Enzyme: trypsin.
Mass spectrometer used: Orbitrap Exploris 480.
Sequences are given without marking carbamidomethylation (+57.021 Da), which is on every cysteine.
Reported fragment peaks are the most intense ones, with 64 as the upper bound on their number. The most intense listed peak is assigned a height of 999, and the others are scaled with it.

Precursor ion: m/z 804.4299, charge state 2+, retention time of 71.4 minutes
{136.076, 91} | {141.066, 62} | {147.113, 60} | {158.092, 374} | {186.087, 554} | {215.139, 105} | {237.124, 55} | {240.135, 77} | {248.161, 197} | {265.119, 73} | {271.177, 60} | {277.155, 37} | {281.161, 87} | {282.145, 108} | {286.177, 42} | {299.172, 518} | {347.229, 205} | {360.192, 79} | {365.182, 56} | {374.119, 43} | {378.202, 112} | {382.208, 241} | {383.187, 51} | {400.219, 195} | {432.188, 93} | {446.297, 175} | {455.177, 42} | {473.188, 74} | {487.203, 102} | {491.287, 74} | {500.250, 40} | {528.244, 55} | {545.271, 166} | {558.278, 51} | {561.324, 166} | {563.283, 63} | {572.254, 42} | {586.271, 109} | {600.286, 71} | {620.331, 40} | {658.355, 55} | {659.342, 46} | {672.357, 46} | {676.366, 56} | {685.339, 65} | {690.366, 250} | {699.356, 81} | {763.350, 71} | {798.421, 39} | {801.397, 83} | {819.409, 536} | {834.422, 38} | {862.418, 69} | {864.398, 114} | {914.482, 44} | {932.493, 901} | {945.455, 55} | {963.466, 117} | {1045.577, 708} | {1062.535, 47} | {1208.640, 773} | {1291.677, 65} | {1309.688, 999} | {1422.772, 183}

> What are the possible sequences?
* NALTYLLEEDVVTK, near certain

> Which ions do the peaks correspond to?
136.076 imm Y
147.113 y_1
158.092 a_2
186.087 b_2
215.139 int LT
237.124 int TY-CO
248.161 y_2
265.119 int TY
271.177 a_3
277.155 int YL
281.161 b_3-H2O
282.145 b_3-NH3
286.177 int ALT
299.172 b_3
347.229 y_3
360.192 int LTY-H2O
374.119 int EED
378.202 int LTY
382.208 b_4-H2O
400.219 b_4
446.297 y_4
473.188 int EEDV
487.203 int LEED
491.287 int LTYL
545.271 b_5-H2O
561.324 y_5
563.283 b_5
658.355 b_6-H2O
659.342 b_6-NH3
672.357 y_6-H2O
676.366 b_6
690.366 y_6
801.397 y_7-H2O
819.409 y_7
914.482 y_8-H2O
932.493 y_8
1045.577 y_9
1208.640 y_10
1291.677 y_11-H2O
1309.688 y_11
1422.772 y_12